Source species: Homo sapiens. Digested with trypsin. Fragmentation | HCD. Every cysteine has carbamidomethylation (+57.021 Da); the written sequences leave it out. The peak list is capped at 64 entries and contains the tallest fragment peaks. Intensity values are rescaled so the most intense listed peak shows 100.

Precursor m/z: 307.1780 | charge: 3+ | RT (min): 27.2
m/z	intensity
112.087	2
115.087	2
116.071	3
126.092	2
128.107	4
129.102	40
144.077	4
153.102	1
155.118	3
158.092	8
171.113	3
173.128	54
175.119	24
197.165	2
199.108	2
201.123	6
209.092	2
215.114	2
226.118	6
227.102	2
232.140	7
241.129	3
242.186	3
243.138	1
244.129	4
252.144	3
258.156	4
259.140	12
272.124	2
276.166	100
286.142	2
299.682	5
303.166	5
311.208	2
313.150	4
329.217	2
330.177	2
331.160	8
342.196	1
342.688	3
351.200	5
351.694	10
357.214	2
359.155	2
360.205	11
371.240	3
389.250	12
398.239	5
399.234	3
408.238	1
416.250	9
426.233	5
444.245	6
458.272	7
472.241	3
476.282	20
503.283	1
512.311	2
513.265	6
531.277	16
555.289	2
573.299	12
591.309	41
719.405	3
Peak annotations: 112.09 (imm R-NH3); 158.09 (y1-NH3); 173.13 (a2); 175.12 (y1); 201.12 (b2); 242.19 (internal LK); 244.13 (internal KD); 258.16 (y2-H2O); 259.14 (y2-NH3); 276.17 (y2); 311.21 (b3-H2O); 313.15 (internal KDS-H2O); 329.22 (b3); 331.16 (internal KDS); 351.20 (y6-H2O++); 351.69 (y6-NH3++); 357.21 (internal LKD); 360.21 (y6++); 371.24 (y3-H2O); 389.25 (y3); 408.24 (y7-NH3++); 416.25 (a4); 426.23 (b4-H2O); 444.25 (b4); 458.27 (y4-H2O); 476.28 (y4); 503.28 (a5); 513.27 (b5-H2O); 531.28 (b5); 573.30 (y5-H2O); 591.31 (y5); 719.41 (y6)
Putative peptide: SLKDSLTR - firm, 99%
Mods: none | Chemical formula: C38H70N12O14 | Theoretical neutral mass: 918.5134 Da | Precursor error: -1.4 ppm